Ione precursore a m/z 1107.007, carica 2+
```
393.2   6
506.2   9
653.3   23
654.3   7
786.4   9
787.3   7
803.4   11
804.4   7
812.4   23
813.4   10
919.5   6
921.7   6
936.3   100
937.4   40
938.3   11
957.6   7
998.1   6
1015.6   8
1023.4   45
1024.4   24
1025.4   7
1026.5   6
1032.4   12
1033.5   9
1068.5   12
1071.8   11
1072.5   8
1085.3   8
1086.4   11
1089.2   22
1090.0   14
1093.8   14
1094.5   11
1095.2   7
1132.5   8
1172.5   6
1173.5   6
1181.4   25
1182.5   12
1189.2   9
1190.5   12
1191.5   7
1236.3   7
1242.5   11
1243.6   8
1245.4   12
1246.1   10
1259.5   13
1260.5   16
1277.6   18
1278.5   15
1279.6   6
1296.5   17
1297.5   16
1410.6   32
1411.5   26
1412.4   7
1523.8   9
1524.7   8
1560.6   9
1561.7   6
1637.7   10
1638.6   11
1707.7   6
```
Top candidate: ALDFENLNDASSPGEFLMDK - 99%
Elemental formula: C96H145N23O35S | Theoretical neutral mass: 2211.9994 Da | Intensity explained: 69% | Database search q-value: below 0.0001 | Observed mass: 2211.999 Da | Order not shown by the fragments: A1-D3, F4-E5, A10-S11, P13-E15, M18-K20
Assignments:
```
393.2   6 y3
506.2   9 y4
653.3   23 y5
654.3   7 y5+i
786.4   9 b7-NH3
787.3   7 ?
803.4   11 b7
804.4   7 b7+i
812.4   23 ?
813.4   10 ?
919.5   6 ?
921.7   6 ?
936.3   100 y8
937.4   40 y8+i
938.3   11 ?
957.6   7 y17(2+)
998.1   6 ?
1015.6   8 ?
1023.4   45 y9
1024.4   24 y9+i
1025.4   7 ?
1026.5   6 ?
1032.4   12 b9
1033.5   9 b9+i
1068.5   12 ?
1071.8   11 ?
1072.5   8 ?
1085.3   8 b10-H2O
1086.4   11 b10-NH3
1089.2   22 ?
1090.0   14 ?
1093.8   14 ?
1094.5   11 ?
1095.2   7 ?
1132.5   8 ?
1172.5   6 b11-H2O
1173.5   6 ?
1181.4   25 y11
1182.5   12 y11+i
1189.2   9 ?
1190.5   12 b11
1191.5   7 b11+i
1236.3   7 ?
1242.5   11 ?
1243.6   8 ?
1245.4   12 ?
1246.1   10 ?
1259.5   13 b12-H2O
1260.5   16 b12-NH3
1277.6   18 b12
1278.5   15 b12+i
1279.6   6 ?
1296.5   17 y12
1297.5   16 y12+i
1410.6   32 y13
1411.5   26 y13+i
1412.4   7 ?
1523.8   9 y14
1524.7   8 y14+i
1560.6   9 b15
1561.7   6 b15+i
1637.7   10 y15
1638.6   11 y15+i
1707.7   6 b16
```

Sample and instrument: The biological material was derived from Magallana gigas. Conditions of this sample: material: gill mitochondria; extract: phosphoprotein-enriched mitochondrial proteins. Proteolysis: trypsin. MS2 resolution: low (0.5 m/z tolerance).